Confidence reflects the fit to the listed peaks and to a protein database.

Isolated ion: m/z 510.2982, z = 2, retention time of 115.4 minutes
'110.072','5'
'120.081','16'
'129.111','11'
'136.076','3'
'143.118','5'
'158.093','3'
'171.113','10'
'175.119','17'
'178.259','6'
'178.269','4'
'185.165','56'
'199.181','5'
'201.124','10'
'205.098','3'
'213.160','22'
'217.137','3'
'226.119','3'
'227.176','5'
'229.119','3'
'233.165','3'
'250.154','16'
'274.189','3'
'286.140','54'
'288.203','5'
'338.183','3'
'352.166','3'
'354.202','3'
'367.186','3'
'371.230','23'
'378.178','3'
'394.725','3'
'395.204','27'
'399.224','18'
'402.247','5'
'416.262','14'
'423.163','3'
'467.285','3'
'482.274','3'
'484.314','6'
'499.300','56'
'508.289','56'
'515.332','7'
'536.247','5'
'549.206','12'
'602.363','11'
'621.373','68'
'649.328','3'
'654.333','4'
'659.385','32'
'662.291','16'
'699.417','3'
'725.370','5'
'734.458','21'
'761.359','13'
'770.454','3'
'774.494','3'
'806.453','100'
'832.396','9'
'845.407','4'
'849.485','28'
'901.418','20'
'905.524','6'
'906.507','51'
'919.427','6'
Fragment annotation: 175.119 (y1), 338.183 (y2), 395.204 (y3), 508.289 (y4), 621.373 (y5), 734.458 (y6), 849.485 (y7), 906.507 (y8), 171.113 (b2), 286.140 (b3), 399.224 (b4), 158.093 (y1-NH3), 378.178 (y3-NH3), 143.118 (a2), 371.230 (a4), 136.076 (Y immonium)
Peptide call: LGDIIIGYR
Confidence in the match: 0.99
PTMs: none; Elemental formula: C47H78N12O13; Calculated monoisotopic mass: 1018.5811 Da; Mass error: +0.7 ppm; Intensity explained: 42%; Bond coverage: 8 of 8; Species: Rhizobium etli; Observed mass: 1018.582 Da

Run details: Sample from Rhizobium etli CFN 42. Experimental condition: strain: CFN42; material: free-living cells; setting: free-living culture; time: 6 h growth; medium: minimal medium with ammonium chloride and succinate. Digestion: trypsin. Precursors were fragmented using HCD; instrument: LTQ.